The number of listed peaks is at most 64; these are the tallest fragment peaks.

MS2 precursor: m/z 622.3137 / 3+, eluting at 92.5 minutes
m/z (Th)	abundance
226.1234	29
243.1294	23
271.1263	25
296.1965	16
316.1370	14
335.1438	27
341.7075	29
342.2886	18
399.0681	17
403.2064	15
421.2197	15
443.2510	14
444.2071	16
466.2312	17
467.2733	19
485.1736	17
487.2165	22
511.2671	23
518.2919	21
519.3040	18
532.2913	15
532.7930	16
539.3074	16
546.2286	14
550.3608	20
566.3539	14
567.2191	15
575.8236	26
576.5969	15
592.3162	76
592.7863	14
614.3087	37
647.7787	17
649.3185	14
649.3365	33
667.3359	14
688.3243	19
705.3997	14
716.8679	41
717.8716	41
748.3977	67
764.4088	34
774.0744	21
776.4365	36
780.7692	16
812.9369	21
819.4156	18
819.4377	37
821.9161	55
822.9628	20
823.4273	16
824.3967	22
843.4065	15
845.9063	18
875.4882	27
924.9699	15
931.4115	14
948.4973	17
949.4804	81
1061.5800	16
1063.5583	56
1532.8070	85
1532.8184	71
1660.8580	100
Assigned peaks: 466.23 = y_8-NH3^2, 518.29 = y_4, 649.34 = y_5, 716.87 = y_12^2, 748.40 = y_6, 819.44 = y_7, 821.92 = y_14-H2O^2, 948.50 = y_8, 1061.58 = y_9, 1660.86 = y_14
Best candidate: GFEVLEELEAVMENKK
Chance of being right: 0.99
Modified residues: none; Elemental formula: C82H133N19O28S; Calculated monoisotopic mass: 1863.9288 Da; Intensity explained: 23%; Cleavages seen: 8 of 15; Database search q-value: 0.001; Observed mass: 1863.919 Da; Residues whose order the peaks leave open: G1-F2, E3-V4, L5-E7, E13-K16

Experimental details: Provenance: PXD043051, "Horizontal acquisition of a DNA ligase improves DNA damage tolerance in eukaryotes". The sample comes from Adineta vaga. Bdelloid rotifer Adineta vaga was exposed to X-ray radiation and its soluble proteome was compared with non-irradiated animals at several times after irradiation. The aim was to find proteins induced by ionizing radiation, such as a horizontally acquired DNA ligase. Experimental condition: material: whole animal soluble protein extract. Proteolysis: trypsin. The instrument was timsTOF Pro.